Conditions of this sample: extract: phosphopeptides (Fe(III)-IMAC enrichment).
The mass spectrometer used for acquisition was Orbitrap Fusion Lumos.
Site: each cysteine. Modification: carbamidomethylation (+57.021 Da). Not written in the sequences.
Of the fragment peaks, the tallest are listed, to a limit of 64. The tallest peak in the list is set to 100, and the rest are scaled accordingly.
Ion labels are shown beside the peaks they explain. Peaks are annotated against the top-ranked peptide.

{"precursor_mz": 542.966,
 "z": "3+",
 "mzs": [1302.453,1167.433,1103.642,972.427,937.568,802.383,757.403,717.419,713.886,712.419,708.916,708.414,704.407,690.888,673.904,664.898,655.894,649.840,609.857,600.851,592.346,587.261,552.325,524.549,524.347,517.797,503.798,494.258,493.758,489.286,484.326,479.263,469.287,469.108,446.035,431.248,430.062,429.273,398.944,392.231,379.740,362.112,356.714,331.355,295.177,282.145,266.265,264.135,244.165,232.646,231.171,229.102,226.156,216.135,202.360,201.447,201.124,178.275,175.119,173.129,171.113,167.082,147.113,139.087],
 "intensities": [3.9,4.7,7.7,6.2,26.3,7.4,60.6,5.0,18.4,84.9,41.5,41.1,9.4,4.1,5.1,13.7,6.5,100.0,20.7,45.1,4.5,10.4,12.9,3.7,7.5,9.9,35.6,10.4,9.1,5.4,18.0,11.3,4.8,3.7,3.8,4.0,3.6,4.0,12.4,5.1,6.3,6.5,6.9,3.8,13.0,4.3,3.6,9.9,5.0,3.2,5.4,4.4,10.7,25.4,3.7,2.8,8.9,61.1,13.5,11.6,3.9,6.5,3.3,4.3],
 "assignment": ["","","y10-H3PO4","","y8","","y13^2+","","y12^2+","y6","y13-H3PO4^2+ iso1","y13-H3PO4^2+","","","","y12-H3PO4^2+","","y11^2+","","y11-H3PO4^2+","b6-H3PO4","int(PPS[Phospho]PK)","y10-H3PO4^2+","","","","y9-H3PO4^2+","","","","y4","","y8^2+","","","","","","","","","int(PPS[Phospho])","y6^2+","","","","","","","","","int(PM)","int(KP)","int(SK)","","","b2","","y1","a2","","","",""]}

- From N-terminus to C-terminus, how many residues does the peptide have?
  The peptide has 14 residues.

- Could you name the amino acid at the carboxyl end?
  R = arginine.

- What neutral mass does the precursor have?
  1625.876 Da = 3 × (m/z − 1.00728).

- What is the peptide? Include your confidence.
  ISKPPS[Phospho]PKPMPVIR
ID confidence: 99%

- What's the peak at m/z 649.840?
  m/z 649.840 represents y11^2+, namely the last 11 residues (PPSPKPMPVIR), charge 2+.